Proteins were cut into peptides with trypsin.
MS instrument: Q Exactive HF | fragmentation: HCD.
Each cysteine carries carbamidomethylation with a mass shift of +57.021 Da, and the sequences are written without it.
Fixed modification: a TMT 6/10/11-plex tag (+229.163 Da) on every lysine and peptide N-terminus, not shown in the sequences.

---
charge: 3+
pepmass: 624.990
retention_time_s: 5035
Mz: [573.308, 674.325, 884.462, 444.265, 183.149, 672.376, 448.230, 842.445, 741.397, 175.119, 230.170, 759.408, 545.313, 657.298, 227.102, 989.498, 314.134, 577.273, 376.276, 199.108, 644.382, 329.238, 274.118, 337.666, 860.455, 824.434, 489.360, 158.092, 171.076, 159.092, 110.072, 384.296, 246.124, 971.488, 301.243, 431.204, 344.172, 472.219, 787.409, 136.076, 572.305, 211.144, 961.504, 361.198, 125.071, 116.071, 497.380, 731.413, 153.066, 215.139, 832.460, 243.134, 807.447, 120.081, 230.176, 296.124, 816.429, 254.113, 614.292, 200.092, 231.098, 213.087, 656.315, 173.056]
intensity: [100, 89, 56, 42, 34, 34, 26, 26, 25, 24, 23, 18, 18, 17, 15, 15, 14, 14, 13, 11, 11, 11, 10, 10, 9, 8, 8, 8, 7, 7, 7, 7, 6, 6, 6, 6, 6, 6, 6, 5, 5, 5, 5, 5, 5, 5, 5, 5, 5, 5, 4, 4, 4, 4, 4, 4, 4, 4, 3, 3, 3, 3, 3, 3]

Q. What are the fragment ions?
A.
m/z 175.119: y1 +R
m/z 361.198: y2 +W
m/z 448.230: y3 +S
m/z 577.273: y4 +E
m/z 674.325: y5 +P
m/z 337.666: y5++
m/z 787.409: y6 +I
m/z 884.462: y7 +P
m/z 329.238: b1 +V
m/z 444.265: b2 +D
m/z 573.308: b3 +E
m/z 672.376: b4 +V
m/z 759.408: b5 +S
m/z 860.455: b6 +T
m/z 989.498: b7 +E
m/z 158.092: y1-NH3
m/z 344.172: y2-NH3
m/z 431.204: y3-NH3
m/z 656.315: y5-H2O
m/z 657.298: y5-NH3
m/z 741.397: b5-H2O
m/z 842.445: b6-H2O
m/z 971.488: b7-H2O
m/z 301.243: a1
m/z 545.313: a3
m/z 644.382: a4
m/z 731.413: a5
m/z 832.460: a6
m/z 961.504: a7
m/z 183.149: internal PI-CO
m/z 199.108: internal EP-CO
m/z 211.144: internal PI
m/z 213.087: internal TE-H2O
m/z 227.102: internal EP
m/z 231.098: internal TE
m/z 246.124: internal SW-CO
m/z 274.118: internal SW
m/z 296.124: internal PES-H2O
m/z 314.134: internal PES
m/z 159.092: immonium W
m/z 230.170: intact tag

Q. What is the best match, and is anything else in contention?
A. VDEVSTEPIPESWR [0.99]

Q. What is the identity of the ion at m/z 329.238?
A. The peak at m/z 329.238 is assigned to b1, which represents the first residue (V), charge 1+.

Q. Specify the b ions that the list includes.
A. b1, b2, b3, b4, b5, b6 and b7.

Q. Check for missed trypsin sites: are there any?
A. No, none.

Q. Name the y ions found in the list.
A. y1, y2, y3, y4, y5, y6 and y7.